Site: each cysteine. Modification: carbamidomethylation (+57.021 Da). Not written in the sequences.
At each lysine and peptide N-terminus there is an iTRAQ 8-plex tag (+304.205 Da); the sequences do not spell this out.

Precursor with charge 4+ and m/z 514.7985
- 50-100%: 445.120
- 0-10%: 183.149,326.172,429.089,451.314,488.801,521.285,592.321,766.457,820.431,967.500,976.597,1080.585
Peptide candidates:
- SEALDFIPIDSLK, 90%
Modifications: only the fixed ones
Precursor error: -3.1 ppm
Matched intensity: 14%
Bonds covered: 7 of 12
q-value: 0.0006
Observed mass: 2055.165 Da
Order not shown by the fragments: S1-E2, L4-D5, P8-I9, D10-L12
Interpreted peaks: y1 = 451.31; y6++ = 488.80; b6 = 967.50; b3 = 592.32; b5 = 820.43; y4 = 766.46; y6 = 976.60; b7 = 1080.59; b2 = 521.29

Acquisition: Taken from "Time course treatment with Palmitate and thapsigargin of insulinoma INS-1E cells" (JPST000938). Sample from Rattus rattus. Conditions of this sample: material: INS-1E insulinoma cells; strain: INS-1E. The protease used was trypsin. Mass spectrometer: LTQ Orbitrap Velos. Fragmentation method: HCD.